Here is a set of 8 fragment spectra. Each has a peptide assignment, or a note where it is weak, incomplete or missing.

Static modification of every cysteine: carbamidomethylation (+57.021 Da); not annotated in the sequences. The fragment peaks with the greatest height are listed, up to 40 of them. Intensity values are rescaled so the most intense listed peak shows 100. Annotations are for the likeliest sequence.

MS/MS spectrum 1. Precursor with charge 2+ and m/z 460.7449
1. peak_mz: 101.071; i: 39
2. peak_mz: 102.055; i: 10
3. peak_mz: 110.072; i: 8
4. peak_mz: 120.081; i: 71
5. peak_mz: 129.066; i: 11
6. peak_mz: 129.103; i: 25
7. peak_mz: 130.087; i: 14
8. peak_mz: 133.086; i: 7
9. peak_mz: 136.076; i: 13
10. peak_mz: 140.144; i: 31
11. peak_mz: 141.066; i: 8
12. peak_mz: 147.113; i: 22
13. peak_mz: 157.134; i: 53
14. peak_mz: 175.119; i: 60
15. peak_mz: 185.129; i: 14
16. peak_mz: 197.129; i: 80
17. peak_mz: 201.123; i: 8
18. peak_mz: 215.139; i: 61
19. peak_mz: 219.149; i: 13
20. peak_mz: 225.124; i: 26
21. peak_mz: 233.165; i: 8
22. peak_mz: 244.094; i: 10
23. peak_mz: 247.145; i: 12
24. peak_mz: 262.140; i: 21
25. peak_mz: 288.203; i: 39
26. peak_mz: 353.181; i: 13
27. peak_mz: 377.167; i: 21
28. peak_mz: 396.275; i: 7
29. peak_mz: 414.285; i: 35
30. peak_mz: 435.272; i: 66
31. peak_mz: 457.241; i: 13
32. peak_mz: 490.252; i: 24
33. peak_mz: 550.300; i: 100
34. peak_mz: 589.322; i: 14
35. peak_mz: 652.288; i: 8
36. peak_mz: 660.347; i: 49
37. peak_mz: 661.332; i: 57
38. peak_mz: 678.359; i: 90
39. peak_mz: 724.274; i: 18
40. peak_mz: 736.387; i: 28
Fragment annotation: 175.119 y1, 288.203 y2, 435.272 y3, 550.300 y4, 678.359 y5, 660.347 y5-H2O, 661.332 y5-NH3, 225.124 b2-H2O, 353.181 b3-H2O, 102.055 a1, 215.139 a2, 244.094 QD internal, 101.071 imm(Q), 120.081 imm(F)
Hits:
* ELQDFLR, probability 98%
Mass error: -1.2 ppm
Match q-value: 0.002
Species: Trypanosoma brucei
Neutral mass: 919.475 Da

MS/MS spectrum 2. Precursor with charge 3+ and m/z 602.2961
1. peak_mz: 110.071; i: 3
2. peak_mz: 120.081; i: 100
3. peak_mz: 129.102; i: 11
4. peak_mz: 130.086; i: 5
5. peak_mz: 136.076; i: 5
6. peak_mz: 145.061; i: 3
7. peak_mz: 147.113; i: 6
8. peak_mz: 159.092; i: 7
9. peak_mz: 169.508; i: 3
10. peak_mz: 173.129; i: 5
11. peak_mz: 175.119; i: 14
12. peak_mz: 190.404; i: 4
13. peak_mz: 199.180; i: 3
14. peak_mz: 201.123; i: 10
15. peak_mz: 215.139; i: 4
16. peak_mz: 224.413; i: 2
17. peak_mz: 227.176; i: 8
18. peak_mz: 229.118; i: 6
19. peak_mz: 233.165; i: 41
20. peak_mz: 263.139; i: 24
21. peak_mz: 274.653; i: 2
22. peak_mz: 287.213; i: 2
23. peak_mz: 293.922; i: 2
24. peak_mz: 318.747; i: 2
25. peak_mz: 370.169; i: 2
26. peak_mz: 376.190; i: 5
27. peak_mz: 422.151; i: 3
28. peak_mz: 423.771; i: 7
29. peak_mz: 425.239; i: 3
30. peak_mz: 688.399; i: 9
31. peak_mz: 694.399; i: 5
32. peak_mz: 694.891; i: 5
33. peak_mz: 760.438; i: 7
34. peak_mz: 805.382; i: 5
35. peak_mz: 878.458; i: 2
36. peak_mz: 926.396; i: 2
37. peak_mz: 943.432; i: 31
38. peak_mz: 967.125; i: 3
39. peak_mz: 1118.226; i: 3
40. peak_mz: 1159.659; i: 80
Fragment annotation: no assignments
Hits: no peptide assigned
Neutral mass: 1803.866 Da

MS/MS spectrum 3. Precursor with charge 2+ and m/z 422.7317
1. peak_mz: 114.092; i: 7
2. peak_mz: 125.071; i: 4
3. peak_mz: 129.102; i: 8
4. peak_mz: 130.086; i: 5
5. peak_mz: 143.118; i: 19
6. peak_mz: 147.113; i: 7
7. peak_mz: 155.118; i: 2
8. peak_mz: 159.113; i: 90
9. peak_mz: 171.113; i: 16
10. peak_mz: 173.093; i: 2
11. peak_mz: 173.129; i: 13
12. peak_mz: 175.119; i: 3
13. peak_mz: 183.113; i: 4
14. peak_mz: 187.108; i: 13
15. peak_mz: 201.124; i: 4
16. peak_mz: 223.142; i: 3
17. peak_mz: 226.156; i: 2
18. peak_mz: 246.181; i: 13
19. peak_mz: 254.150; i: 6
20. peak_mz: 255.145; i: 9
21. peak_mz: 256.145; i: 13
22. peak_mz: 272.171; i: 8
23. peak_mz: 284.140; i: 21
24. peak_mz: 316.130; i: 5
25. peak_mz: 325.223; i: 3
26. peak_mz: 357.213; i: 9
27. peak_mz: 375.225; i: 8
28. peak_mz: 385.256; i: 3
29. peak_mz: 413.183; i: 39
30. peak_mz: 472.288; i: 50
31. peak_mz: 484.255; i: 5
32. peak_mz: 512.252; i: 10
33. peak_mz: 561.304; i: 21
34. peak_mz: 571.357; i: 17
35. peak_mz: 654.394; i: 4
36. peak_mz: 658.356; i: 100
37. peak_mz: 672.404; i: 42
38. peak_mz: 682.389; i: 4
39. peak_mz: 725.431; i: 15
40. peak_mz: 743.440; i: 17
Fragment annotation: 147.113 y1, 246.181 y2, 375.225 y3, 561.304 y4, 658.356 y5, 187.108 b2, 129.102 y1-H2O, 130.086 y1-NH3, 357.213 y3-H2O, 159.113 a2, 256.145 PW-CO internal, 284.140 PW internal, 316.130 WE internal, 413.183 PWE internal, 512.252 VPWE internal
Hits:
* SVPWEVK, probability 90%
Mass error: -0.2 ppm
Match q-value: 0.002
Neutral mass: 843.449 Da

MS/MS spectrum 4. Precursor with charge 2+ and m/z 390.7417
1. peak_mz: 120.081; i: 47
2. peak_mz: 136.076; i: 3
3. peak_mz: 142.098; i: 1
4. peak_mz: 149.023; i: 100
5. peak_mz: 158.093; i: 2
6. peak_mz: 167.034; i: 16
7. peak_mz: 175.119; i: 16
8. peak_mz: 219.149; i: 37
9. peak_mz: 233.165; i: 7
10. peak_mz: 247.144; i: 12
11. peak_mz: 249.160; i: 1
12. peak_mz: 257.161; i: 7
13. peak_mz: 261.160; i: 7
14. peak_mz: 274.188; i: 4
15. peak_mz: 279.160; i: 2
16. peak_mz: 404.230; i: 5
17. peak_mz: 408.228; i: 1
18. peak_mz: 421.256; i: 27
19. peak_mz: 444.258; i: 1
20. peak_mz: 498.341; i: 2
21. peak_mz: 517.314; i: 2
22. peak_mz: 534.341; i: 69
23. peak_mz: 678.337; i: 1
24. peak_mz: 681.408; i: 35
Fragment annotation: 261.160 y2, 681.408 y6, 421.256 b4
Hits:
* VALHVNK, probability 30%
Neutral mass: 779.469 Da

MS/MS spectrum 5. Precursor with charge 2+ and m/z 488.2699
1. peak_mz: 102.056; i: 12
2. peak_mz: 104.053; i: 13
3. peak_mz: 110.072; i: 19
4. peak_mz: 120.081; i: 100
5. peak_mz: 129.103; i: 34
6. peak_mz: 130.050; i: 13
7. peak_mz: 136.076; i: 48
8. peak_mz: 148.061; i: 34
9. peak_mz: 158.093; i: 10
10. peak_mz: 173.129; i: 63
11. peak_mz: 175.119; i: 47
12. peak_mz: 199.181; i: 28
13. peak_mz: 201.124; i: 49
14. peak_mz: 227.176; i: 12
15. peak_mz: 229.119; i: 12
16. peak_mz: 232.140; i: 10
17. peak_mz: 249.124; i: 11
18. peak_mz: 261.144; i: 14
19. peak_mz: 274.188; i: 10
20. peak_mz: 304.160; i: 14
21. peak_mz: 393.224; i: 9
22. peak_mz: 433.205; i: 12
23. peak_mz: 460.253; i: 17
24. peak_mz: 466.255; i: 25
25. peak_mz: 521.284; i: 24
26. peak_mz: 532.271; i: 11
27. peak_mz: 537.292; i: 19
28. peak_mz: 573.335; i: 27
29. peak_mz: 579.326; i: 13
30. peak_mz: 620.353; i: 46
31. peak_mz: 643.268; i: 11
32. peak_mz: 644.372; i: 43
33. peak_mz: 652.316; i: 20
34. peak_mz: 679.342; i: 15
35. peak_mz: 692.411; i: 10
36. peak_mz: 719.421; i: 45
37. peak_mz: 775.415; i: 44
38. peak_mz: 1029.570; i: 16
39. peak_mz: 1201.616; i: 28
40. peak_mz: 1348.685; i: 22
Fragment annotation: 175.119 y1, 232.140 y2, 460.253 y4, 573.335 y5, 644.372 y6, 775.415 y7, 201.124 b2, 158.093 y1-NH3, 173.129 a2, 102.056 imm(E), 104.053 imm(M)
Hits:
* SLMALVEGR, probability 95%
Mass error: +3.4 ppm
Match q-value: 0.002
Species: Trypanosoma brucei
Neutral mass: 974.525 Da

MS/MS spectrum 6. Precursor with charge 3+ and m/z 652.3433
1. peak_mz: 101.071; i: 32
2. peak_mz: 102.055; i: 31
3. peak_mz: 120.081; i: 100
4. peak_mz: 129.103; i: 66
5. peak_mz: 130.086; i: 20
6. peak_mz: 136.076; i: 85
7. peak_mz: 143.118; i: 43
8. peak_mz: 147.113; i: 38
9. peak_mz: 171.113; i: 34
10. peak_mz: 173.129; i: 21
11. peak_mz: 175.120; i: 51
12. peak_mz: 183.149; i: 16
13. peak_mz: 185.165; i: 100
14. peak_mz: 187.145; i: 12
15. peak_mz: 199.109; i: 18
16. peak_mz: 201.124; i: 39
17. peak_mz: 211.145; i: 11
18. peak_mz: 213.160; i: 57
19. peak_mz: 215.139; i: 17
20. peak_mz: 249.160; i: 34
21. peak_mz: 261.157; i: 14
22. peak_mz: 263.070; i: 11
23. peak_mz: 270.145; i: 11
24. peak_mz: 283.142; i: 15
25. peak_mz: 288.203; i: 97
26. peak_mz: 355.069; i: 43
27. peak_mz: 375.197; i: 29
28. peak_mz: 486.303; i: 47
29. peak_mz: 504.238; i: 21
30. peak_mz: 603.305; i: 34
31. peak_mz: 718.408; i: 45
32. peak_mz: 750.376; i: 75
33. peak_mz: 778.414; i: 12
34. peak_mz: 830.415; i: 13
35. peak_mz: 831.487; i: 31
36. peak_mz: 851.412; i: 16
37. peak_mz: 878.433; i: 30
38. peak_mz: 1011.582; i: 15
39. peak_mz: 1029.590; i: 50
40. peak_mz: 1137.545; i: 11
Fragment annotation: 147.113 y1, 261.157 y2, 375.197 y3, 504.238 y4, 603.305 y5, 750.376 y6, 878.433 y7, 851.412 b7, 129.103 y1-H2O, 130.086 y1-NH3, 101.071 imm(Q), 102.055 imm(E), 120.081 imm(F), 136.076 imm(Y)
Hits:
* LKEEYTSLIQFVENNK, probability 99%
Mass error: +1.7 ppm
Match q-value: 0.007
Species: Trypanosoma brucei
Neutral mass: 1954.008 Da

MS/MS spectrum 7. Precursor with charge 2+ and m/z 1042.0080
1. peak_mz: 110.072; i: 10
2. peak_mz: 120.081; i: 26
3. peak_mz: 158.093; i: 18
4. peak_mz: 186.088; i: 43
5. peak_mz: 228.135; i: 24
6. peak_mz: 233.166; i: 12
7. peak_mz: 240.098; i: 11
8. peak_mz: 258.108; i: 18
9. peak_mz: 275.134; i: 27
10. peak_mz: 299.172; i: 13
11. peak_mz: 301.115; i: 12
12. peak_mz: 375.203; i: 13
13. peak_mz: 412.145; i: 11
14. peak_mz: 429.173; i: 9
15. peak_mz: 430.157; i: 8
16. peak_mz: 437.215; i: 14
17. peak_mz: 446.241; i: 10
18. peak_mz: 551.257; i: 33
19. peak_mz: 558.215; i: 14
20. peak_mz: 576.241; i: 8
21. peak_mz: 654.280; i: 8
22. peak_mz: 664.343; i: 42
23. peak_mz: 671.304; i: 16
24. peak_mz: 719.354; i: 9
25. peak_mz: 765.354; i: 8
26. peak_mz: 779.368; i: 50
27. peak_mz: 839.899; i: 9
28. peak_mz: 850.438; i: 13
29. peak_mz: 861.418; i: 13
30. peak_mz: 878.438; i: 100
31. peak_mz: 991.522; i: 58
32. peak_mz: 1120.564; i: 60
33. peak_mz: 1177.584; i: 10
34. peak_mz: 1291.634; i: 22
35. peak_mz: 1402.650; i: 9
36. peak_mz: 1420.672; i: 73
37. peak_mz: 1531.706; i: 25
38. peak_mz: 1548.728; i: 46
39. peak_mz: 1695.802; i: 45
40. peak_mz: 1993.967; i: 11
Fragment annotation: no assignments
Hits: no peptide assigned
Neutral mass: 2082.001 Da

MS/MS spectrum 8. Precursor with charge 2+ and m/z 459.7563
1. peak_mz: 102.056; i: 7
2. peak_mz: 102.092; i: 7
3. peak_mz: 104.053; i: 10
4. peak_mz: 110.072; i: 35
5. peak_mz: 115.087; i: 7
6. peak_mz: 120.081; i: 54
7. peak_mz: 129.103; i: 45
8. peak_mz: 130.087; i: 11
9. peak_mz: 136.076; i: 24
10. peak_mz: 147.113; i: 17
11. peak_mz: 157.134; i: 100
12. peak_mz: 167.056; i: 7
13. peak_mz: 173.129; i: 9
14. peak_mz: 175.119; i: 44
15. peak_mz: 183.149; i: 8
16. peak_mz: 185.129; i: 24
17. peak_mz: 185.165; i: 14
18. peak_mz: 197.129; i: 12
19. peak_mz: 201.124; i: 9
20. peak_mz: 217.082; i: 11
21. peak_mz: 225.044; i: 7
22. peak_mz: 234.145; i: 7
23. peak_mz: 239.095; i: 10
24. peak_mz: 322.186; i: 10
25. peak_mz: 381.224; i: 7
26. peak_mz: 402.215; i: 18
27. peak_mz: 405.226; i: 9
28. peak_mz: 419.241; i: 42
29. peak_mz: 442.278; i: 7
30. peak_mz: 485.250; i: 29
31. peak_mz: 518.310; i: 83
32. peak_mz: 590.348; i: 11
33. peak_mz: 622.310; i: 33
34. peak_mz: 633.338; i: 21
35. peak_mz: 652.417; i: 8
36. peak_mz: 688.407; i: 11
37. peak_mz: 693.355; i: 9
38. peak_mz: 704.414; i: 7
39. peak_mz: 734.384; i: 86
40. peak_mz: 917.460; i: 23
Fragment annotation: 175.119 y1, 322.186 y2, 419.241 y3, 518.310 y4, 633.338 y5, 734.384 y6, 185.129 b2, 402.215 y3-NH3, 157.134 a2, 197.129 VP internal, 217.082 TD internal, 120.081 imm(F)
Hits:
* AITDVPFR, probability 98%
Mass error: +1.1 ppm
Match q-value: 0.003
Species: Trypanosoma brucei
Neutral mass: 917.498 Da

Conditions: The biological material was derived from Trypanosoma brucei. Proteins were cut into peptides with trypsin. Which instrument? Q Exactive. Peaks come from MaxQuant's processed lists, in which most multiply charged fragments are given as 1+.